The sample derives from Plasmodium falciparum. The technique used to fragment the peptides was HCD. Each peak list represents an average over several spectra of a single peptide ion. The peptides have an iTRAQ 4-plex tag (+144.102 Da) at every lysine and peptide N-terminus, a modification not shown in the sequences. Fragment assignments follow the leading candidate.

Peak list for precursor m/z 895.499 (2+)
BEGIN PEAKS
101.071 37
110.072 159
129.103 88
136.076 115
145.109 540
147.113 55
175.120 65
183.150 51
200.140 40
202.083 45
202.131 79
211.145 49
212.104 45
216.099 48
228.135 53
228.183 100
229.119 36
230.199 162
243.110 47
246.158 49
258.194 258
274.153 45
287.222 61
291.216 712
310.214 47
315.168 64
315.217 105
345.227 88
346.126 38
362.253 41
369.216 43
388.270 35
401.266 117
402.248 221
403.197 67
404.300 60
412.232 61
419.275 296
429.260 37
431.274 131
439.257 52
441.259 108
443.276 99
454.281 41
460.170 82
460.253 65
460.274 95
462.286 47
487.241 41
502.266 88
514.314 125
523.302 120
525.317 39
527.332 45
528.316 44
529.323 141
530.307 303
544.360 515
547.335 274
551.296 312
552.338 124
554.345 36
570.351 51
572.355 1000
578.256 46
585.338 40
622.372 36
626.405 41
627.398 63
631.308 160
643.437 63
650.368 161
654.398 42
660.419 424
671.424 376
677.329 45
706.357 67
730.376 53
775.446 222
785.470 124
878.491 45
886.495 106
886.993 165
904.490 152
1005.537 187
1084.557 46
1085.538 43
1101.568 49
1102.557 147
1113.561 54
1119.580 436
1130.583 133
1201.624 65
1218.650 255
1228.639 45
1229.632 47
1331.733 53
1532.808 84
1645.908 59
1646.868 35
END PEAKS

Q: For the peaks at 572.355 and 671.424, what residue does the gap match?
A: The gap comes to 99.069. The residue that fits is valine (V), residue mass 99.068.

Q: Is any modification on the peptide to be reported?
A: Nope.

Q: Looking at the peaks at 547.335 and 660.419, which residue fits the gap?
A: gap=113.084; residue=leucine or isoleucine (L/I); residue mass=113.084

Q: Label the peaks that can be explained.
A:
mz,ion
291.22,y1
419.28,y2
547.34,y3
660.42,y4
775.45,y5
904.49,y6
1005.54,y7
1119.58,y8
1218.65,y9
1331.73,y10
1532.81,y12
258.19,b1
345.23,b2
572.36,b4
671.42,b5
785.47,b6
1130.58,b9
401.27,y2-H2O
402.25,y2-NH3
529.32,y3-H2O
530.31,y3-NH3
1101.57,y8-H2O
1102.56,y8-NH3
1201.62,y9-NH3
441.26,b3-H2O
554.35,b4-H2O
654.40,b5-NH3
1113.56,b9-NH3
230.20,a1
431.27,a3
544.36,a4
643.44,a5
886.99,precursor-NH3++
200.14,int(NL-CO)
202.08,int(SN)
216.10,int(NT)
228.14,int(NL)
229.12,int(DI)
315.17,int(SNL)
346.13,int(TED)
460.17,int(NTED)
101.07,imm(Q)
145.11,cleaved tag

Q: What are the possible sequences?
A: LSNLVNTEDIQQK
Chance of being right: 99%

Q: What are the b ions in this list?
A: b1, b2, b4, b5, b6 and b9.

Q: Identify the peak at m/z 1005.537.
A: m/z 1005.537: y7, the last 7 residues (TEDIQQK), charge 1+.